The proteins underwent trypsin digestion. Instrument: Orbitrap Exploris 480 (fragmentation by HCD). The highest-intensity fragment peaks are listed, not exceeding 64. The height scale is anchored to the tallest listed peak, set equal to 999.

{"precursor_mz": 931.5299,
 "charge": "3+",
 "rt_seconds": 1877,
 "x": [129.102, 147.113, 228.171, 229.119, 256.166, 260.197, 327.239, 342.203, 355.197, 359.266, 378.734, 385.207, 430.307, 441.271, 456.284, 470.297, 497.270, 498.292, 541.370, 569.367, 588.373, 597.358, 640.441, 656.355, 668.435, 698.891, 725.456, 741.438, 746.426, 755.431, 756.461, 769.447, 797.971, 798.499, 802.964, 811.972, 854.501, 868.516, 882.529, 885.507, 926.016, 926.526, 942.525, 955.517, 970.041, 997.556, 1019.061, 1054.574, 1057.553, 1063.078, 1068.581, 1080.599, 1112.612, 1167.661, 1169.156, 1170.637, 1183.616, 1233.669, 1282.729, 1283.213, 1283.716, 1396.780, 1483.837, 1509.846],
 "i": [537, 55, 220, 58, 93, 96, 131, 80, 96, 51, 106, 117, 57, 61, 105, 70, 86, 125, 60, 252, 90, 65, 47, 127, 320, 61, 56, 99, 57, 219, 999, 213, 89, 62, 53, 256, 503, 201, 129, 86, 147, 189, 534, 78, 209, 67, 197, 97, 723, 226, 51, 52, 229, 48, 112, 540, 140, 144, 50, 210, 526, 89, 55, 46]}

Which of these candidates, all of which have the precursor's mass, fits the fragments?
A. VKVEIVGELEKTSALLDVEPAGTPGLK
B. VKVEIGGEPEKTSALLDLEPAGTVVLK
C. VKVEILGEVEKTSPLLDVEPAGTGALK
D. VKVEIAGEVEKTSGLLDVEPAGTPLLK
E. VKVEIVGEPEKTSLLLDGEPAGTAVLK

Option E.

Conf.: 0.99
Labelled peaks: {"y1": 147.11, "y2": 260.20, "y3": 359.27, "y4": 430.31, "y6": 588.37, "y8": 756.46, "y8++": 378.73, "y9": 885.51, "y10": 942.53, "y11": 1057.55, "y12": 1170.64, "y13": 1283.72, "y15": 1483.84, "y19++": 970.04, "y21++": 1063.08, "y22++": 1112.61, "y23++": 1169.16, "y24++": 1233.67, "y25++": 1283.21, "b2": 228.17, "b3": 327.24, "b4": 456.28, "b5": 569.37, "b6": 668.44, "b7": 725.46, "b8": 854.50, "b10": 1080.60, "b13": 1396.78, "b13++": 698.89, "b14": 1509.85, "b14++": 755.43, "b15++": 811.97, "b16++": 868.52, "b19++": 1019.06, "y1-H2O": 129.10, "y21-NH3++": 1054.57, "b14-H2O++": 746.43, "b15-H2O++": 802.96, "a5": 541.37, "a6": 640.44, "int. VE": 229.12, "int. VEI": 342.20, "int. PEK": 355.20, "int. VEIV": 441.27, "int. KVEI": 470.30, "int. PAGTAV": 497.27}